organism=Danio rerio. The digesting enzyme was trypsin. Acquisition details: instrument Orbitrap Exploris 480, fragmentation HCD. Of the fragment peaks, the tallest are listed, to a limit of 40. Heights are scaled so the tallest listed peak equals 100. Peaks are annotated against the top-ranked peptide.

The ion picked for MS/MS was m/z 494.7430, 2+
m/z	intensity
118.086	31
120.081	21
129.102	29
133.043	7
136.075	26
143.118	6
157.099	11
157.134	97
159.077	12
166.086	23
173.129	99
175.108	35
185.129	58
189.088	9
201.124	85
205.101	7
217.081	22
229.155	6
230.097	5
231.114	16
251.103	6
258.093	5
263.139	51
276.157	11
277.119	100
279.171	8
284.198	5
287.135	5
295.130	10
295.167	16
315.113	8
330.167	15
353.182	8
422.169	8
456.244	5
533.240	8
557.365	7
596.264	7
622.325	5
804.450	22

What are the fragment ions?
y1 +V: 118.09
y2 +G: 175.11
y3 +T: 276.16
y5 +PC[+57.0215]: 533.24
b2 +AL: 185.13
b3 +V: 284.20
b5 +DG: 456.24
y2-H2O: 157.10
a2: 157.13
int GPC[+57.0215]: 315.11
imm(C(cam)): 133.04

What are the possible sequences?
ALVDGPC[+57.0215]TGV, probability 0.99

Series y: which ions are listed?
y1, y2, y3 and y5.

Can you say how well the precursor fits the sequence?
That is an error of +1.9 ppm, since the calculated m/z is 494.7420.

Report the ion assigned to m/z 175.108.
The signal at m/z 175.108 is annotated y2: the last 2 residues (GV), charge 1+.